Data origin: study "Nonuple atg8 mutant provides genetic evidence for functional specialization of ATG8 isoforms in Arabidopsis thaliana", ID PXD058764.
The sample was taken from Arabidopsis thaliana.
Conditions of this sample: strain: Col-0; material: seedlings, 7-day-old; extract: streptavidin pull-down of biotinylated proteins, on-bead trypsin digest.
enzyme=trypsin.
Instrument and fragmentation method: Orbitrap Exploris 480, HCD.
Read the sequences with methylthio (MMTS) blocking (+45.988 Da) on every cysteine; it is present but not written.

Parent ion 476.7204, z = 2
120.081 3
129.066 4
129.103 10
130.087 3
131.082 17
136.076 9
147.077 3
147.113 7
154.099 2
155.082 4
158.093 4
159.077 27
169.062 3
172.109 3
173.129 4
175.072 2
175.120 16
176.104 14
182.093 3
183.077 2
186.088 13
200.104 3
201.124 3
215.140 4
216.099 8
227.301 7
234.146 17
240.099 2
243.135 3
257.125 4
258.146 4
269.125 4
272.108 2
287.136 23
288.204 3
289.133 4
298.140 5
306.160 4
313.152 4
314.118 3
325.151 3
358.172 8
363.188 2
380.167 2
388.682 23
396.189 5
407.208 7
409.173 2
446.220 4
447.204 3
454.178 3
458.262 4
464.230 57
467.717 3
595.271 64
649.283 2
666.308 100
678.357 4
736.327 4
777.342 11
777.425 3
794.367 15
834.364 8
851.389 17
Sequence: TGQAMGTMR
Confidence: almost certain, 99%
PTMs: none; Calculated mass: 951.4266 Da; Precursor error: -0.4 ppm; Share of listed intensity explained: 73%; Bond coverage: 8 of 8; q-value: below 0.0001; Neutral mass: 951.426 Da; Stretches of unproven order: none
Explained peaks:
- a2, 131.082
- y1-NH3, 158.093
- b2, 159.077
- int. QA-CO, 172.109
- y1, 175.120
- int. GQ, 186.088
- int. QA, 200.104
- int. GQA, 257.125
- b3-H2O, 269.125
- b3, 287.136
- y2-NH3, 289.133
- y5^2, 298.140
- y2, 306.160
- b4, 358.172
- y7-H2O^2, 388.682
- y3, 407.208
- y4-H2O, 446.220
- y4-NH3, 447.204
- y4, 464.230
- p-H2O^2, 467.717
- y5, 595.271
- y6-NH3, 649.283
- y6, 666.308
- y7-NH3, 777.342
- y7, 794.367
- y8-NH3, 834.364
- y8, 851.389